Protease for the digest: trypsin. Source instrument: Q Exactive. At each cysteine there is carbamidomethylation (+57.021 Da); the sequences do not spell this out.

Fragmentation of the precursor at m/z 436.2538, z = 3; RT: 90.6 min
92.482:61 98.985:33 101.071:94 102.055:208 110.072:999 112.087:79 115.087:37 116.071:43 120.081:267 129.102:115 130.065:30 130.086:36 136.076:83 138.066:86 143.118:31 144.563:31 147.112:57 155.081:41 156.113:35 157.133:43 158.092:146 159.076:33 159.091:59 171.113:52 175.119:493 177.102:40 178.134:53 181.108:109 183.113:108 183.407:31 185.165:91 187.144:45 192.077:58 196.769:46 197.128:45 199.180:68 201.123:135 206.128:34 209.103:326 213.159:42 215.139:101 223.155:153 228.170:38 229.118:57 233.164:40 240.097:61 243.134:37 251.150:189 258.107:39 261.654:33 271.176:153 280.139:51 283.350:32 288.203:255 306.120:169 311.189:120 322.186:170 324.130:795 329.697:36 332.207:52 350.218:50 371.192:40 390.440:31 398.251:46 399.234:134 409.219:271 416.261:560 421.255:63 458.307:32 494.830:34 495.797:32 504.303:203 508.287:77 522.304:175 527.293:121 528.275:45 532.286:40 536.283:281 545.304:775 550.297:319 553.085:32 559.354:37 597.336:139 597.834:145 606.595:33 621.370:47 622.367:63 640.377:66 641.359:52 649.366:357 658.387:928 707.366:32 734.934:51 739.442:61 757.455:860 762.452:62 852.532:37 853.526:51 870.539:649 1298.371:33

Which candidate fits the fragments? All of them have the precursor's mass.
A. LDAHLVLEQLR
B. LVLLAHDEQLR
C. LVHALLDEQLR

Candidate A.

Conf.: 99%
Assignments:
- y1, 175.119
- y2, 288.203
- y3, 416.261
- y4, 545.304
- y5, 658.387
- y5^2+, 329.697
- y6, 757.455
- y7, 870.539
- y8^2+, 504.303
- y10^2+, 597.336
- b2, 229.118
- b5, 550.297
- b6, 649.366
- b7, 762.452
- y1-17, 158.092
- y2-17, 271.176
- y3-18, 398.251
- y3-17, 399.234
- y4-18, 527.293
- y4-17, 528.275
- y5-18, 640.377
- y5-17, 641.359
- y6-18, 739.442
- y7-18, 852.532
- b5-18, 532.286
- a2, 201.123
- a5, 522.304
- a6, 621.370
- int(AH-28), 181.108
- int(LV-28), 185.165
- int(AH), 209.103
- int(LV), 213.159
- int(LE-28), 215.139
- int(HL-28), 223.155
- int(EQ-18), 240.097
- int(LE), 243.134
- int(HL), 251.150
- int(EQ), 258.107
- int(AHL), 322.186
- int(DAH), 324.130
- int(HLV), 350.218
- int(LEQ), 371.192
- int(AHLV), 421.255
- Q immonium, 101.071
- E immonium, 102.055
- H immonium, 110.072
- R-17 immonium, 112.087
- y10^2+ 13C, 597.834